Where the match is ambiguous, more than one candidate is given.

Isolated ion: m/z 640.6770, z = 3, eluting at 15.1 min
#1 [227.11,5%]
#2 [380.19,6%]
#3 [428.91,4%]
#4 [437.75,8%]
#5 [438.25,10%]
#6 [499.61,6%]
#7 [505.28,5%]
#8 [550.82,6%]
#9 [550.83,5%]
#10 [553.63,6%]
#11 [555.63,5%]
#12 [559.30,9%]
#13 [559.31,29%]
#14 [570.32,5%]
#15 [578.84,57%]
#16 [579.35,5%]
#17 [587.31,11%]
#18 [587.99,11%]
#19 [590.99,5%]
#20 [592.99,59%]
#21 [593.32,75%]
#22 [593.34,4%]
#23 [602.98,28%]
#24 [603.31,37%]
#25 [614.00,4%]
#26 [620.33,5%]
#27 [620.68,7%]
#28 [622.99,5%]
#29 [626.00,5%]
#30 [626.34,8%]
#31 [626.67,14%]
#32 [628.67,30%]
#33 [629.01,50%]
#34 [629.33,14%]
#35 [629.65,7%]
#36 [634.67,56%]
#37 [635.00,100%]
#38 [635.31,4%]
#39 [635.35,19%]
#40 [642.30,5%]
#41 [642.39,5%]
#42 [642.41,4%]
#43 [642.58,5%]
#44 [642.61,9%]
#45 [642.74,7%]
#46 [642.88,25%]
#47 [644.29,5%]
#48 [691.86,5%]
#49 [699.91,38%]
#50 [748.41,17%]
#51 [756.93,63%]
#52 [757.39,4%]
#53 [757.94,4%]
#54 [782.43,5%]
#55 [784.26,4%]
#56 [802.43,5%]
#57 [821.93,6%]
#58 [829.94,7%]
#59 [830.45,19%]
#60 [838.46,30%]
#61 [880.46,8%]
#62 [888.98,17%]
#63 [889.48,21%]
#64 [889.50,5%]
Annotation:
mz,ion
437.75,y7(2+)
578.84,y10(2+)
642.88,y11(2+)
699.91,y12(2+)
756.93,y13(2+)
838.46,y14(2+)
559.31,y14(3+)
888.98,y15(2+)
592.99,y15(3+)
570.32,y10-17(2+)
748.41,y13-17(2+)
829.94,y14-17(2+)
880.46,y15-17(2+)
380.19,a3
634.67,parent-18(3+)
635.00,parent-17(3+)
593.32,y15(3+)+i
889.48,y15(2+)+i
Peptide: [+42.0106]-TTYNNKGPKPERGRFL
Confidence in the match: fairly high, 90%
Close rivals: none close
Modifications: acetylation on the N-terminus; Elemental formula: C85H134N26O25; Monoisotopic mass: 1919.0013 Da; Matched intensity: 59%; Bonds covered: 7 of 15; Protein: 4-hydroxyphenylpyruvate dioxygenase (Hpd, P49429); Residues: 2-17; Precursor neutral mass: 1919.009 Da; Order not shown by the fragments: G7-K9, P10-L16

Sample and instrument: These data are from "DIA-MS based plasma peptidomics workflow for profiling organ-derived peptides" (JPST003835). Organism(s): Mus musculus. Peptides analyzed as is, no protease digest. Recorded on timsTOF HT.